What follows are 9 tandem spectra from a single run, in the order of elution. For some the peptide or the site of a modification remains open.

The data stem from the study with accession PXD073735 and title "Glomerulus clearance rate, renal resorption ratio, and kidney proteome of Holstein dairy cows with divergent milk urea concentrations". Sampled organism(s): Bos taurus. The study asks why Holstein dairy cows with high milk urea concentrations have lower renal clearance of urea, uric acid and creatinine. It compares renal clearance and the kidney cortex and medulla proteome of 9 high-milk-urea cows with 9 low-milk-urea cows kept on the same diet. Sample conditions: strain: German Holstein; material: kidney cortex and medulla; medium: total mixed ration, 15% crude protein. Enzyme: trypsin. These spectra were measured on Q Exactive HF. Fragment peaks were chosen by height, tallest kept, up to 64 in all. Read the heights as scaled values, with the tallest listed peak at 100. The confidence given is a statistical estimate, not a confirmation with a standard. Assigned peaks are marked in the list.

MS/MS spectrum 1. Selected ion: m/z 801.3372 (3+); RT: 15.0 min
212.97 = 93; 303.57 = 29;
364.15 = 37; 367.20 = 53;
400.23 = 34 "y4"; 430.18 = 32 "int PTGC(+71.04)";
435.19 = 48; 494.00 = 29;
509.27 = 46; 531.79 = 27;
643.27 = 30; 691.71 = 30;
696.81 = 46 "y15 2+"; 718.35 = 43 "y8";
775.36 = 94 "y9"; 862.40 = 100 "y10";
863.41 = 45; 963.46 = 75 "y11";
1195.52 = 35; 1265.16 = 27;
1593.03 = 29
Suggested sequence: GGGGNSSSSSSGSPTGC(+71.04)TSGGSSSPGAR with an M+1 precursor, probability 60%
Neutral mass: 2400.990 Da (M+1 peak)

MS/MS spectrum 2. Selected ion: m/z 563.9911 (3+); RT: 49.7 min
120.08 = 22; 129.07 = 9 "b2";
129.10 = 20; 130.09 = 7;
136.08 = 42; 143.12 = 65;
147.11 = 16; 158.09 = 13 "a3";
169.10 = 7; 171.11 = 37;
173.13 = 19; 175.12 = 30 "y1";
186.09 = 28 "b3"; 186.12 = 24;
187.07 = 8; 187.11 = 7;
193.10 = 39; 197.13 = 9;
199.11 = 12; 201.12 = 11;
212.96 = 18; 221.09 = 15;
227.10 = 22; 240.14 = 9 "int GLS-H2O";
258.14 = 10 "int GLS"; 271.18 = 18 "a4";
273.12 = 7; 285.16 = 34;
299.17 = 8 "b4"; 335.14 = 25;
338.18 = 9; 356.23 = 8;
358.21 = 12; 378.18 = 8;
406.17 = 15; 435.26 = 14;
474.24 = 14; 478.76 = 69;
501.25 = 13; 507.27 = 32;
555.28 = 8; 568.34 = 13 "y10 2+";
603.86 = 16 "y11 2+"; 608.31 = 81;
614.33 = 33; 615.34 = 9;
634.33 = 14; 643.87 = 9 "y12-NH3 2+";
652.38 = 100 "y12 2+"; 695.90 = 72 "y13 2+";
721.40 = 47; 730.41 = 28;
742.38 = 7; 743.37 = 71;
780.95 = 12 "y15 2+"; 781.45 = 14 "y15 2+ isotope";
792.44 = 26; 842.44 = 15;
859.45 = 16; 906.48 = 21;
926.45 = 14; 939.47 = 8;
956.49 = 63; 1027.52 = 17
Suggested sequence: GAGLSPAGQAQPLRPLR with an M+1 precursor, probability 99%
Matched intensity: 24%; Neutral mass: 1688.951 Da (M+1 peak)

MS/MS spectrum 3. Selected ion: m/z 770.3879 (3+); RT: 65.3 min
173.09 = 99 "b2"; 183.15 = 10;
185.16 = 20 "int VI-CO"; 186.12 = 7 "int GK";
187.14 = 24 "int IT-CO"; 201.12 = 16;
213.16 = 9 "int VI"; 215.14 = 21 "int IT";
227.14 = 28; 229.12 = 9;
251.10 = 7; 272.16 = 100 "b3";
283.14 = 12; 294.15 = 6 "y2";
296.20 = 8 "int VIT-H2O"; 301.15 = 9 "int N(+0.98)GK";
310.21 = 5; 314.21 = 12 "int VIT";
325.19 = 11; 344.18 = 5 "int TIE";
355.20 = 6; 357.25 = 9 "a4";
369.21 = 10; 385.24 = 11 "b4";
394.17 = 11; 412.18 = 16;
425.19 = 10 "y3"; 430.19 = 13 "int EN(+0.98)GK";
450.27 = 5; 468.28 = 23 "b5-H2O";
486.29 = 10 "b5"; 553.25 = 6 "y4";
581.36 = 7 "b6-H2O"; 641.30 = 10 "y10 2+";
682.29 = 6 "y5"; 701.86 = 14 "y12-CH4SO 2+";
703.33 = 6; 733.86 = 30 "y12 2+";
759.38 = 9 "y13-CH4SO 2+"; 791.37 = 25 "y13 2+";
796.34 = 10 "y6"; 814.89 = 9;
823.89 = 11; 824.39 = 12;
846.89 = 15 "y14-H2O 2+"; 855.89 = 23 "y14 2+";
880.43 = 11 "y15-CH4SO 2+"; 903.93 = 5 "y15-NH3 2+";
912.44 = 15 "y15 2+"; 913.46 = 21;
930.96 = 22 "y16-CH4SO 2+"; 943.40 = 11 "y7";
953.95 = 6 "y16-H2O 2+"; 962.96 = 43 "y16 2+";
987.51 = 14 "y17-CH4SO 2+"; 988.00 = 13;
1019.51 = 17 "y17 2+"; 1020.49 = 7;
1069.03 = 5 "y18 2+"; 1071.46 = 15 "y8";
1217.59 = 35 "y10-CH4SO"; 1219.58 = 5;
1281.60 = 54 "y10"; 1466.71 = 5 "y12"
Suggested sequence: TAVITIEN(+0.98)GKPIQFNEQMM(+15.99)K, probability 90%; TAVITIEN(+0.98)GKPIQFNEQM(+15.99)MK, probability 5%
Positional isomers that this scan does not fully resolve.
Matched intensity: 78%; Neutral mass: 2308.142 Da

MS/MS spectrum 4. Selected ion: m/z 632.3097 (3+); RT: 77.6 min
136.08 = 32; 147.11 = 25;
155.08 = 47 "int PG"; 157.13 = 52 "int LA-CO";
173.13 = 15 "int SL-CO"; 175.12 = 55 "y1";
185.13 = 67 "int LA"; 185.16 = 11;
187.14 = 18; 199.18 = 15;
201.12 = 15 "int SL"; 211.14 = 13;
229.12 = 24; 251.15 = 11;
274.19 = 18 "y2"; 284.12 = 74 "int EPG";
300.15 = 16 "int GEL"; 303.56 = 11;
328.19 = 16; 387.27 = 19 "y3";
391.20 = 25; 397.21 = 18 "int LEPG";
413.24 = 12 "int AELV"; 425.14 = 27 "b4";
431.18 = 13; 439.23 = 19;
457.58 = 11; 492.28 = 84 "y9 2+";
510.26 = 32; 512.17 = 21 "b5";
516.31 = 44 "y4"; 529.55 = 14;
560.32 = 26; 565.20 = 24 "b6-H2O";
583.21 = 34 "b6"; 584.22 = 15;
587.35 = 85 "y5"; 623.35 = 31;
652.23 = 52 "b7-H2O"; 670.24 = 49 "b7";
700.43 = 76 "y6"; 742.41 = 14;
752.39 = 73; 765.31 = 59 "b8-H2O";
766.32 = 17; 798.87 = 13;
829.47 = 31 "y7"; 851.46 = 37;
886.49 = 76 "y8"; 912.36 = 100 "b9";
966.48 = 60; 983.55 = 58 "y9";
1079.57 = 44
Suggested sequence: (+27.99)-GSDHSASLEPGELAELVR, probability 90%
Matched intensity: 66%; Neutral mass: 1893.907 Da

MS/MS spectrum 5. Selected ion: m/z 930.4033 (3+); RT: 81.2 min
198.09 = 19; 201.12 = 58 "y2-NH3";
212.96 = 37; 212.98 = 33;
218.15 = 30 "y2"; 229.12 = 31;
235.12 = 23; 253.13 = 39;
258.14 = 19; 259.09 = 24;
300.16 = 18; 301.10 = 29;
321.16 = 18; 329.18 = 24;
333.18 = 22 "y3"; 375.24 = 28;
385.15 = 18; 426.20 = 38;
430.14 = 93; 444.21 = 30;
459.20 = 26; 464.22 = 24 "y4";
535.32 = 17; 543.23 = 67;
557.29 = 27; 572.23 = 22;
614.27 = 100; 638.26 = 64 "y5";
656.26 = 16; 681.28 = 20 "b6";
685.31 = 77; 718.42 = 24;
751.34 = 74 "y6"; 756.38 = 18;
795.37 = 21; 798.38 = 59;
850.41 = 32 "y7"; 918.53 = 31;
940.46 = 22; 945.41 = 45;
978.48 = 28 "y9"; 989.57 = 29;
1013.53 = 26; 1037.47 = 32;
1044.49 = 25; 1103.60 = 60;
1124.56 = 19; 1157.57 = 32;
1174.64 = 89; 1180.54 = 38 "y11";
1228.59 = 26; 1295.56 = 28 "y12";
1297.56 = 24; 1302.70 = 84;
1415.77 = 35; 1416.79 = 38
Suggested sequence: YDATMVEIN(+0.98)PMVEDSDGAVLC(+71.04)MDAK, probability 55%; YDATMVEINPMVEDSDGAVLC(+71.04)MDAK with an M+1 precursor, probability 30%
Either deamidation, or the instrument picked a heavier isotope.
Neutral mass: 2788.188 Da

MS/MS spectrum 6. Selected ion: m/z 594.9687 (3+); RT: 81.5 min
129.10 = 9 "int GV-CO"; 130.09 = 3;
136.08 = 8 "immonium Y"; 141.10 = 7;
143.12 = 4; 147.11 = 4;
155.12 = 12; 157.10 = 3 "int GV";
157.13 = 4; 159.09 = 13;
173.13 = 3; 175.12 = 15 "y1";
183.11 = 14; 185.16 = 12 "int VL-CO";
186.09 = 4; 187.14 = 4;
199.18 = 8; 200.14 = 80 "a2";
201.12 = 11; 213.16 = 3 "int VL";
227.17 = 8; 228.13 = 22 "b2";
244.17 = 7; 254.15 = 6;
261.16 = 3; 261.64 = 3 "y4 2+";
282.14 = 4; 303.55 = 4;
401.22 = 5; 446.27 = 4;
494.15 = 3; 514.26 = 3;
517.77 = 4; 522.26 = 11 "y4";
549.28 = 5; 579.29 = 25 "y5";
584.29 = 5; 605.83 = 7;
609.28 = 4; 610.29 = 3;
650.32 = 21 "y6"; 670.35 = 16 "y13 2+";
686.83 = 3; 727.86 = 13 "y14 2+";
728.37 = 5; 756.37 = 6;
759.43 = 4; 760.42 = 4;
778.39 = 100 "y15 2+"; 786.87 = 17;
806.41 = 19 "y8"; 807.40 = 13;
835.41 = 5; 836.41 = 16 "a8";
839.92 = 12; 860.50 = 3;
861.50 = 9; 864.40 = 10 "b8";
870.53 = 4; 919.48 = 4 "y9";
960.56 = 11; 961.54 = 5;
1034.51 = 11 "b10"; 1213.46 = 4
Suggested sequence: NITDELGVLGVAGPYSR with a sodium ion in place of a proton (+21.982 Da) (unlocalised), probability 90%
Neutral mass: 1781.884 Da

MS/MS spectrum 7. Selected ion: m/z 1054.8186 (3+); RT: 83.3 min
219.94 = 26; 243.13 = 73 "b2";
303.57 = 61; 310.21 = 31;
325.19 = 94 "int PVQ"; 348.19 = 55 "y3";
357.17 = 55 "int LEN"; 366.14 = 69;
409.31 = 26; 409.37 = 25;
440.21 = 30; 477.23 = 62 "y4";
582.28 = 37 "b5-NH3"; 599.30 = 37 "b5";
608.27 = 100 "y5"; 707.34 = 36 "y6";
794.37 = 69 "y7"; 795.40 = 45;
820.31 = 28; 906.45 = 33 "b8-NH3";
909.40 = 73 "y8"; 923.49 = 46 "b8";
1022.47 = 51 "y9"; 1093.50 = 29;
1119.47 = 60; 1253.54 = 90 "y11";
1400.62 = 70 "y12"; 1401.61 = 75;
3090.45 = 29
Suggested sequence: ELLENPVQPINDM(+15.99)SYFGC(+71.04)LDSVMENSK with an M+3 precursor, probability 50%; ELLENPVQPIN(+0.98)DM(+15.99)SYFGC(+71.04)LDSVMENSK with an M+2 precursor, probability 35%
Either deamidation, or the instrument picked a heavier isotope.
Neutral mass: 3161.434 Da (M+3 peak)

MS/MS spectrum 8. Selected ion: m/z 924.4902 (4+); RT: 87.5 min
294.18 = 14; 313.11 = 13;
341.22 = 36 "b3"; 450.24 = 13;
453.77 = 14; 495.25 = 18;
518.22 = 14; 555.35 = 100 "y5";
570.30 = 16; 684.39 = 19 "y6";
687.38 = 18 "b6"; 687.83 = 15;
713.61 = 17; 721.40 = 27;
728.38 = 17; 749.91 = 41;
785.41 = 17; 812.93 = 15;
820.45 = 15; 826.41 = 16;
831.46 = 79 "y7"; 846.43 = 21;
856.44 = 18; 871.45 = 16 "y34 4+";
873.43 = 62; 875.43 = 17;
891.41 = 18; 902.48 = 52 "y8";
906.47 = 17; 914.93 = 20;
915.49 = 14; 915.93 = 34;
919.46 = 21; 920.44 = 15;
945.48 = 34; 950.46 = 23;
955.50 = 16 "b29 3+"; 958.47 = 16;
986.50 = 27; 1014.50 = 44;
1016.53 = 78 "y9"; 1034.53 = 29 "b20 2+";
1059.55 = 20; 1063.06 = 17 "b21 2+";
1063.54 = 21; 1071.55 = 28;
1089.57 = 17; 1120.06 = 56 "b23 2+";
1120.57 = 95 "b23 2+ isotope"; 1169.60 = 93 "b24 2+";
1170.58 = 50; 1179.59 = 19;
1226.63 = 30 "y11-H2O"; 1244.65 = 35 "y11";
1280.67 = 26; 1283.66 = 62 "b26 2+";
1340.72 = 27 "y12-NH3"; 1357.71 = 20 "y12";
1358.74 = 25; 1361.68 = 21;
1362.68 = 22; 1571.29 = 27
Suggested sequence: LVQFQAPHLAGPHLGLESGN(+0.98)GGGVIDLNAFEPTLPK, probability 80%
Neutral mass: 3693.932 Da

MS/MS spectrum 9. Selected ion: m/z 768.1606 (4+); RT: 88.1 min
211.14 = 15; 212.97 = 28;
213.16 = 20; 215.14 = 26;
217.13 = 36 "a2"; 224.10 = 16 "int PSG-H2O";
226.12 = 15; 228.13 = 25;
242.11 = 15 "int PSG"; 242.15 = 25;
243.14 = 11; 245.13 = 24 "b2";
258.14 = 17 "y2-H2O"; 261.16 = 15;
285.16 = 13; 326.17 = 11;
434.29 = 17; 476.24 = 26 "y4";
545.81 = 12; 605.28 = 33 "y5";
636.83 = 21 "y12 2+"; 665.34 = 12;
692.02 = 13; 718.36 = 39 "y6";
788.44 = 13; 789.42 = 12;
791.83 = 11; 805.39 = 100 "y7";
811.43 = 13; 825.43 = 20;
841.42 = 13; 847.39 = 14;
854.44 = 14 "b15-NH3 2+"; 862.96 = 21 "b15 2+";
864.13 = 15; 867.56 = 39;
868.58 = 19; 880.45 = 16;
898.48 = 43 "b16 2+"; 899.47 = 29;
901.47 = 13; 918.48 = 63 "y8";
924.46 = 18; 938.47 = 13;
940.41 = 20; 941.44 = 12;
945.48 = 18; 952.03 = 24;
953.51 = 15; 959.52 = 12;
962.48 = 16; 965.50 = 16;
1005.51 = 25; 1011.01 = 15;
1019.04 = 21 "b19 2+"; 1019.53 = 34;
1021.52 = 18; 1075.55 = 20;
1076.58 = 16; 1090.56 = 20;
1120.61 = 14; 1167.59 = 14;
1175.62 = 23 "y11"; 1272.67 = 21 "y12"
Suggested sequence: FPPQTWLSVLRPSSQAPSGLLSLEAEEK with an M+2 precursor, probability 90%
Matched intensity: 39%; Neutral mass: 3068.613 Da (M+2 peak)